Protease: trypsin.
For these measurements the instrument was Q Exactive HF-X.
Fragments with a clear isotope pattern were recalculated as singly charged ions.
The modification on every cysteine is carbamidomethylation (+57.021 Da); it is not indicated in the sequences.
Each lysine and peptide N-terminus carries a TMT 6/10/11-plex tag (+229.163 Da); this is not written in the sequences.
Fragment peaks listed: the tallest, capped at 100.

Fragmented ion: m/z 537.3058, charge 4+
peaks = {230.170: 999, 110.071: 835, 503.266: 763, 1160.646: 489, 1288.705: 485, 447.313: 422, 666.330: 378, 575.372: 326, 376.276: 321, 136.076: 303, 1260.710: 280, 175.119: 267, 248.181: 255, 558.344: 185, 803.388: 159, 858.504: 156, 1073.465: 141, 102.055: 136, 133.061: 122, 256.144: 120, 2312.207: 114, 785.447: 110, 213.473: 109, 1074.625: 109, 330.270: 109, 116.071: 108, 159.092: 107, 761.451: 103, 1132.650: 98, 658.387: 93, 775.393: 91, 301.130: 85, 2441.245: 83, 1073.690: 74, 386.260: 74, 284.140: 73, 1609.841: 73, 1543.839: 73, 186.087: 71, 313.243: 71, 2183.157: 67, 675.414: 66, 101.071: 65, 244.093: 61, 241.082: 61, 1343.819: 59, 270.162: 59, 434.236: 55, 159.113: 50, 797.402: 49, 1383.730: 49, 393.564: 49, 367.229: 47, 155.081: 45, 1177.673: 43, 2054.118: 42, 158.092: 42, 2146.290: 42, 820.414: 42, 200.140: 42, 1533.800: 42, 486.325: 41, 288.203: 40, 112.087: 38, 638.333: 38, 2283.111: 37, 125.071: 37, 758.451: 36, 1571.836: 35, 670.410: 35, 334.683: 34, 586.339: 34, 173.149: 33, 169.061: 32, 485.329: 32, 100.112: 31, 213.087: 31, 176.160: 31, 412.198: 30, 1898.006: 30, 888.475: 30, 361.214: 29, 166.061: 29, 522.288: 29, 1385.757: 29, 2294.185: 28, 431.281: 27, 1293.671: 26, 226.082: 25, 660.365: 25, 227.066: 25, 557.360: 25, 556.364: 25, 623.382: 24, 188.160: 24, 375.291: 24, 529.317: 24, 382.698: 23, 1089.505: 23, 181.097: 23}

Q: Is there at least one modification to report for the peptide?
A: The answer is no.

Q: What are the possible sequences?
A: GTDYHKQPWQAK
Match confidence: 0.99
Not ruled out: none in contention

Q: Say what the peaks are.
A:
| m/z | ion |
|---|---|
| 101.07 | immonium Q |
| 110.07 | immonium H |
| 136.08 | immonium Y |
| 159.09 | immonium W |
| 230.17 | whole tag |
| 256.14 | internal PW-CO |
| 284.14 | internal PW |
| 301.13 | internal YH |
| 376.28 | y1 |
| 412.20 | internal QPW |
| 447.31 | y2 |
| 486.33 | internal KQ |
| 503.27 | b3 |
| 557.36 | y3-H2O |
| 558.34 | y3-NH3 |
| 575.37 | y3 |
| 623.38 | internal HKQ |
| 638.33 | a4 |
| 658.39 | internal YHK |
| 666.33 | b4 |
| 761.45 | y4 |
| 775.39 | a5 |
| 803.39 | b5 |
| 858.50 | y5 |
| 1132.65 | a6 |
| 1160.65 | b6 |
| 1260.71 | a7 |
| 1288.71 | b7 |
| 1343.82 | y7 |
| 1385.76 | b8 |
| 1543.84 | a9 |
| 1571.84 | b9 |

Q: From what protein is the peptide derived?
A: Complement factor B (CFB, P00751), residues 487 to 498.

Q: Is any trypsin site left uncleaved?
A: The count is 1, after K6.

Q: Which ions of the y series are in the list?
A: y1, y2, y3, y4, y5 and y7.